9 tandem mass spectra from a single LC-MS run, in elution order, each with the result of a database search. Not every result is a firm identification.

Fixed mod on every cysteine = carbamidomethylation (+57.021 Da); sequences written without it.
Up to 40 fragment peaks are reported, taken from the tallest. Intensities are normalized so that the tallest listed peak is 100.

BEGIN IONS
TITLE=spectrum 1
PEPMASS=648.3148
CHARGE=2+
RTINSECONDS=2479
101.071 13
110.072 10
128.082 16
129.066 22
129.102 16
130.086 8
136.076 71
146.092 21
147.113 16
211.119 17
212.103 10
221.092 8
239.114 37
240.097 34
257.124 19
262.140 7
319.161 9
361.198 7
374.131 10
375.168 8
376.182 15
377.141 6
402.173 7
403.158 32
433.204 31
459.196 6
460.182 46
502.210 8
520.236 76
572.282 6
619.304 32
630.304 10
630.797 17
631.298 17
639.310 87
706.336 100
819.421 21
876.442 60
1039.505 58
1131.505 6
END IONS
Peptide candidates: {"QQYGLSVSGGGDK": "99%"}
Ions assigned: a1 = 101.071, y1-H2O = 129.102, y1-NH3 = 130.086, imm Y = 136.076, y1 = 147.113, int(YG) = 221.092, b2-H2O = 239.114, b2-NH3 = 240.097, b2 = 257.124, y2 = 262.140, y3 = 319.161, y4 = 376.182, b3-H2O = 402.173, b3-NH3 = 403.158, y5 = 433.204, b4-H2O = 459.196, b4-NH3 = 460.182, y6 = 520.236, b5-H2O = 572.282, y7 = 619.304, prec-H2O 2+ = 639.310, y8 = 706.336, y9 = 819.421, y10 = 876.442, y11 = 1039.505, b12-H2O = 1131.505

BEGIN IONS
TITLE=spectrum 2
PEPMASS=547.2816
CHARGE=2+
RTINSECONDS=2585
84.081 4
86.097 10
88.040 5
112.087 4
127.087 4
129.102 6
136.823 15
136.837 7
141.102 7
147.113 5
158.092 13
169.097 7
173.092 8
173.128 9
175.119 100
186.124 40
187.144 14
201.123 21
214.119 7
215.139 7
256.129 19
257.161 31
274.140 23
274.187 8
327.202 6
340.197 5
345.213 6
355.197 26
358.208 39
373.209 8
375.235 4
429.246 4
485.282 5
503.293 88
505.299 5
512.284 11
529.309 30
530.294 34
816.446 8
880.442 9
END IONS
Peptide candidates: {"NVTDAM(+15.99)VSLK": "60%", "none of these": "40%"}
Ions assigned: imm K-NH3 = 84.081, imm L/I = 86.097, imm D = 88.040, y1-H2O = 129.102, y1 = 147.113, a2 = 186.124, b2 = 214.119, y8-CH4SO = 816.446, y8 = 880.442

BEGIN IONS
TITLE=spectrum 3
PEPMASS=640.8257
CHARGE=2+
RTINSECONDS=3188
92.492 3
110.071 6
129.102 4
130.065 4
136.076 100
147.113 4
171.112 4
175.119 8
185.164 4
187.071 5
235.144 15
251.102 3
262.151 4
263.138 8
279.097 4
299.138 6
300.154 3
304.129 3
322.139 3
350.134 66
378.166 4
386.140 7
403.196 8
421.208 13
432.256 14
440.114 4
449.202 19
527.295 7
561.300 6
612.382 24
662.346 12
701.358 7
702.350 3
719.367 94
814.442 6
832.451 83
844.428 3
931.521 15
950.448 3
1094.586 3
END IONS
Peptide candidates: {"ADYVIGTEGISR": "99%"}
Ions assigned: imm Y = 136.076, int(IG) = 171.112, y1 = 175.119, b2 = 187.071, int(YV-CO) = 235.144, int(DY-CO) = 251.102, y2 = 262.151, int(YV) = 263.138, int(DY) = 279.097, int(EGI) = 300.154, a3 = 322.139, b3 = 350.134, int(DYV) = 378.166, a4 = 421.208, y4 = 432.256, b4 = 449.202, y5 = 561.300, y6 = 662.346, y7-H2O = 701.358, b7-H2O = 702.350, y7 = 719.367, y8-H2O = 814.442, y8 = 832.451, y9 = 931.521, y10 = 1094.586

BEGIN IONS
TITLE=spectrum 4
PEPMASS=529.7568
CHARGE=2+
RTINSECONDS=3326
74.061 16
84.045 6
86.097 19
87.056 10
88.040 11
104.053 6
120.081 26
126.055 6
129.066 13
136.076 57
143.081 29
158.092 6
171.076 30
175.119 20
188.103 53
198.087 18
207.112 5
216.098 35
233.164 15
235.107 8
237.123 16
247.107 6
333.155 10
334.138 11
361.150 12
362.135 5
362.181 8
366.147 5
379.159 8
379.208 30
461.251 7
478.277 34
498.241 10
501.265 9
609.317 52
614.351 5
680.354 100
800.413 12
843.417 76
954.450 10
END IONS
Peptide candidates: {"NTYAMVGFR": "99%"}
Ions assigned: imm T = 74.061, a1 = 87.056, imm M = 104.053, imm F = 120.081, imm Y = 136.076, y1-NH3 = 158.092, y1 = 175.119, a2 = 188.103, b2-H2O = 198.087, int(YA-CO) = 207.112, b2 = 216.098, int(YA) = 235.107, b3-H2O = 361.150, b3-NH3 = 362.135, y3-NH3 = 362.181, int(YAM) = 366.147, b3 = 379.159, y3 = 379.208, y4-NH3 = 461.251, y4 = 478.277, y5 = 609.317, y6 = 680.354, y7 = 843.417

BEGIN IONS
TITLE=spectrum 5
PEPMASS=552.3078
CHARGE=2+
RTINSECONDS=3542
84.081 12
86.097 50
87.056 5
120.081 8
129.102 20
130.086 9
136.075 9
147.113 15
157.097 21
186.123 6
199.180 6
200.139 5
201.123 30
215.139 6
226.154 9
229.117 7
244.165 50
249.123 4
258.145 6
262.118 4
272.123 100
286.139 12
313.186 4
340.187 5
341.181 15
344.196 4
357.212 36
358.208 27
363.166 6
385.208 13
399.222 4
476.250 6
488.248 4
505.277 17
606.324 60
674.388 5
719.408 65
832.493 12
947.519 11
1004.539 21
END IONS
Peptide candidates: {"VGDIITFNPK": "99%"}
Ions assigned: imm K-NH3 = 84.081, imm L/I = 86.097, imm N = 87.056, imm F = 120.081, a2 = 129.102, y1-NH3 = 130.086, y1 = 147.113, b2 = 157.097, int(DI-CO) = 201.123, int(IT) = 215.139, y2-H2O = 226.154, int(DI) = 229.117, y2 = 244.165, int(TF) = 249.123, int(FN) = 262.118, b3 = 272.123, int(GDI) = 286.139, y3-NH3 = 341.181, a4 = 357.212, y3 = 358.208, int(TFN) = 363.166, b4 = 385.208, int(GDII) = 399.222, int(ITFN) = 476.250, y4-NH3 = 488.248, y4 = 505.277, y5 = 606.324, y6 = 719.408, y7 = 832.493, y8 = 947.519, y9 = 1004.539

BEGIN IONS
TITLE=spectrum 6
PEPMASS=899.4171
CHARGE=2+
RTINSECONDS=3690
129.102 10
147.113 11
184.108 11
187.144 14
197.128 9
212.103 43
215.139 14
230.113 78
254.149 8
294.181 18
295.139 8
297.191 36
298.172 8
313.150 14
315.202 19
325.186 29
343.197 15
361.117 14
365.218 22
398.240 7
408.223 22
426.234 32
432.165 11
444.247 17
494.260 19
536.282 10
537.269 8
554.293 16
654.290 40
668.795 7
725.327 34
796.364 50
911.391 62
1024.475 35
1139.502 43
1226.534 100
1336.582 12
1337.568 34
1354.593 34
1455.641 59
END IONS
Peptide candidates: {"AGTLTQSDIDAACEAFK": "99%"}
Ions assigned: y1-H2O = 129.102, y1 = 147.113, int(TL-CO) = 187.144, int(TL-H2O) = 197.128, b3-H2O = 212.103, int(TL) = 215.139, b3 = 230.113, y2 = 294.181, a4 = 315.202, b4-H2O = 325.186, b4 = 343.197, int(ACE) = 361.117, y3 = 365.218, b5-H2O = 426.234, b5 = 444.247, y4 = 494.260, b6-H2O = 554.293, y5 = 654.290, y12-H2O 2+ = 668.795, y6 = 725.327, y7 = 796.364, y8 = 911.391, y9 = 1024.475, y10 = 1139.502, y11 = 1226.534, y12-H2O = 1336.582, y12-NH3 = 1337.568, y12 = 1354.593, y13 = 1455.641

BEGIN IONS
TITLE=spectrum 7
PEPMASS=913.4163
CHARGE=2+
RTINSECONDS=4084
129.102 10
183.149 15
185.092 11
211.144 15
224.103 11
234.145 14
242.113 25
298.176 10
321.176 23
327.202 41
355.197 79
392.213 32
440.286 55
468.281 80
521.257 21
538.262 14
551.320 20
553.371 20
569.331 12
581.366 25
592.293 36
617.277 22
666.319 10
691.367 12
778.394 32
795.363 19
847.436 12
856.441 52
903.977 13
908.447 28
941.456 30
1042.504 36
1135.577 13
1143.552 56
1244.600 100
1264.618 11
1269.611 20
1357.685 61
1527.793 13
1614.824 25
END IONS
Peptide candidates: {"IDDSMENILEQYNNK": "90%"}
Ions assigned: y1-H2O = 129.102, y4 = 538.262, y5 = 666.319, y6 = 795.363, y7 = 908.447, y9 = 1135.577, y10 = 1264.618
Probable second peptide in the scan: IPSGLLTTTYSVAEASSK (2+), giving b2 = 211.144, y2 = 234.145, b3 = 298.176, y3 = 321.176, b4 = 355.197, y4 = 392.213, b5 = 468.281, y5 = 521.257, b6 = 581.366, y6 = 592.293, y7 = 691.367, y8 = 778.394, y9 = 941.456, y10 = 1042.504, y11 = 1143.552, y12 = 1244.600, y13 = 1357.685, y15 = 1527.793, y16 = 1614.824

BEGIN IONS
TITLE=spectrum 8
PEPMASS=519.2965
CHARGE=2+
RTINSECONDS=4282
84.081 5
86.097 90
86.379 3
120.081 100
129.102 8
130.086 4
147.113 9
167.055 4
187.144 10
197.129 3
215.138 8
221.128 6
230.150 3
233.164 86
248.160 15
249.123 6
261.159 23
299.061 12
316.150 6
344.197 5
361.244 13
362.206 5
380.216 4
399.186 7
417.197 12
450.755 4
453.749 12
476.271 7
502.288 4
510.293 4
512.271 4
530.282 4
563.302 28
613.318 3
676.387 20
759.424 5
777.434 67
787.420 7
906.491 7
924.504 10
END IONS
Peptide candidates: {"LFTLSDLTK": "99%"}
Ions assigned: imm K-NH3 = 84.081, imm L/I = 86.097, imm F = 120.081, y1-H2O = 129.102, y1-NH3 = 130.086, y1 = 147.113, int(TL-CO) = 187.144, int(TL-H2O) = 197.129, int(TL) = 215.138, int(FT-CO) = 221.128, y2-H2O = 230.150, a2 = 233.164, y2 = 248.160, int(FT) = 249.123, b2 = 261.159, int(LSD) = 316.150, b3-H2O = 344.197, y3 = 361.244, b3 = 362.206, y7-H2O 2+ = 380.216, int(TLSD) = 417.197, y8-H2O 2+ = 453.749, y4 = 476.271, prec-H2O 2+ = 510.293, y5 = 563.302, y6 = 676.387, y7-H2O = 759.424, y7 = 777.434, y8-H2O = 906.491, y8 = 924.504

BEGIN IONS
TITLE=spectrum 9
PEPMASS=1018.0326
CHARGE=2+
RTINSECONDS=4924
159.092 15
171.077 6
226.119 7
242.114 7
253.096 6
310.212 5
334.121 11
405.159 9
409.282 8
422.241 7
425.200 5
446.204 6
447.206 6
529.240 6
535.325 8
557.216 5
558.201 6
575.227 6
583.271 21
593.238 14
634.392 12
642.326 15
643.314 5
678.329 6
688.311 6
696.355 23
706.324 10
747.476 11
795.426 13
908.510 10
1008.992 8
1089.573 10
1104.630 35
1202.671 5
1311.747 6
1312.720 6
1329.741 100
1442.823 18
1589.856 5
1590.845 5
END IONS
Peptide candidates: {"STAWM(+15.99)LPQPVLVIGTYDK": "99%"}
Ions assigned: imm W = 159.092, b2-H2O = 171.077, int(PQ) = 226.119, b3-H2O = 242.114, int(PVL) = 310.212, int(WM(+15.99)) = 334.121, int(AWM(+15.99)) = 405.159, int(PVLV) = 409.282, int(PQPV) = 422.241, y3 = 425.200, b4 = 446.204, int(WM(+15.99)L) = 447.206, b5-CH4SO = 529.240, int(PQPVL) = 535.325, b5-H2O = 575.227, y5 = 583.271, b5 = 593.238, int(PQPVLV) = 634.392, b6-CH4SO = 642.326, a6 = 678.329, b6-H2O = 688.311, y6 = 696.355, b6 = 706.324, y7 = 795.426, y8 = 908.510, y10 = 1104.630, y12-NH3 = 1312.720, y12 = 1329.741, y13 = 1442.823, y14 = 1589.856

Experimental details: The sample under study is from Segatella baroniae B14. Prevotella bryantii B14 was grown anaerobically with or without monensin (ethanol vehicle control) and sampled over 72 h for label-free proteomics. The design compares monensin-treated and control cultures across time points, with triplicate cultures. Sample conditions: strain: B14; material: cells; medium: M2-B. The enzyme used for digestion was trypsin. How were the spectra acquired? On Q Exactive HF, using HCD.